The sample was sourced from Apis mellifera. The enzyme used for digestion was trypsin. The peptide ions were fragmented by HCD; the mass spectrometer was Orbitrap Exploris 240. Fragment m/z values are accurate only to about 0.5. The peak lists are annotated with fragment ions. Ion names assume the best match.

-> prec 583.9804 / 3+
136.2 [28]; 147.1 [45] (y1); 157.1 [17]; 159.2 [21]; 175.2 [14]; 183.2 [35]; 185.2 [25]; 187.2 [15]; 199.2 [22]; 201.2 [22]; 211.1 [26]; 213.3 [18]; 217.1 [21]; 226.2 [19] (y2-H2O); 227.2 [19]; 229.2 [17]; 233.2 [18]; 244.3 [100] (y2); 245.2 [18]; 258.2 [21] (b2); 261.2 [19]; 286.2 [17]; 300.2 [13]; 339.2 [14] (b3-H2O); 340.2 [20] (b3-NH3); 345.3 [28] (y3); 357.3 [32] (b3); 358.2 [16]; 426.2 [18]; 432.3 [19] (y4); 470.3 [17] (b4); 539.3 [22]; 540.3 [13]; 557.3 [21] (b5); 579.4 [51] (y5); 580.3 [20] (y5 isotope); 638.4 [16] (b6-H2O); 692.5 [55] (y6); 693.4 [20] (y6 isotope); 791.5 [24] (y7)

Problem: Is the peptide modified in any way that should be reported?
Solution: No reportable modification.

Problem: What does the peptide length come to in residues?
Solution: It contains 16 residues.

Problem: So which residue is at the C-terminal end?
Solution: That is lysine (K).

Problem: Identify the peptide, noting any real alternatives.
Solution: QEVISVSSEVLFSTPK
How sure: firm

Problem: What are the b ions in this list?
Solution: b2, b3, b4 and b5.

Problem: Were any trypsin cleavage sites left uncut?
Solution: Missed cleavages: none.

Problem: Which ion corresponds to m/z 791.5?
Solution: What appears at m/z 791.5 is y7, namely the last 7 residues (VLFSTPK), charge 1+.

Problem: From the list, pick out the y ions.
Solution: y1, y2, y3, y4, y5, y6 and y7.